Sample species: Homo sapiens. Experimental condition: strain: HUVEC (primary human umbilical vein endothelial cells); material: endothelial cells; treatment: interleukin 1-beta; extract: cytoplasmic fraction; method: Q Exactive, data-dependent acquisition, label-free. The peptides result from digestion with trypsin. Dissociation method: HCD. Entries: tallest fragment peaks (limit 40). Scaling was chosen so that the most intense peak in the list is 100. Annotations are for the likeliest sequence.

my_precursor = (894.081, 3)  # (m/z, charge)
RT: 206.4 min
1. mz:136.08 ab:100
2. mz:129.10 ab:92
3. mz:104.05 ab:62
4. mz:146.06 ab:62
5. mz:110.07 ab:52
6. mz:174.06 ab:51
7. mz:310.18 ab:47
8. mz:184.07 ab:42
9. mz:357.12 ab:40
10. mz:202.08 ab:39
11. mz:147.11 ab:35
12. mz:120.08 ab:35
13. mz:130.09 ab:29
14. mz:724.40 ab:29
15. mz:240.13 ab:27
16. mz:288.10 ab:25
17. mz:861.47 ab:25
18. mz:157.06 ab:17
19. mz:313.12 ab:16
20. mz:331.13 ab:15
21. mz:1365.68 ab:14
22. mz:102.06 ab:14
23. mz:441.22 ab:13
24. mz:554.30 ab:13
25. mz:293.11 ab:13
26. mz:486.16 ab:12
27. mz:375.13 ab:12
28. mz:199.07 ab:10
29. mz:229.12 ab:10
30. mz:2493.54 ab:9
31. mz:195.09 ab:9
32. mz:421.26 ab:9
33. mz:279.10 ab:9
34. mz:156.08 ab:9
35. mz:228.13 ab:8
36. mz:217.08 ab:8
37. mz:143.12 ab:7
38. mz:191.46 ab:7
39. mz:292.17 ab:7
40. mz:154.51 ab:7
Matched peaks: 102.06 Imm-E, 104.05 Imm-M, 110.07 Imm-H, 120.08 Imm-F, 129.10 y1-18, 130.09 y1-17, 136.08 Imm-Y, 146.06 a1, 147.11 y1, 174.06 b1, 184.07 int NS-18, 195.09 int HG, 199.07 int SE-18, 202.08 int NS, 217.08 int SE, 229.12 int LD, 279.10 int DY, 288.10 b2, 292.17 y2-18, 293.11 int YE, 310.18 y2, 313.12 int NSE-18, 331.13 int NSE, 357.12 b3-18, 375.13 b3, 421.26 int HGIL, 441.22 y3, 486.16 b4-18, 554.30 y4, 724.40 y6, 861.47 y7, 1365.68 y11
ID: [+42.0106]-MNSELDYYEKFEEVHGILMYK (0.99)
Modified residues: acetylation on the N-terminus; Theoretical neutral mass: 2679.2237 Da; Share of listed intensity explained: 91%; Bond coverage: 10 of 20; Order taken from the database: E4-K10, F11-V14, G16-I17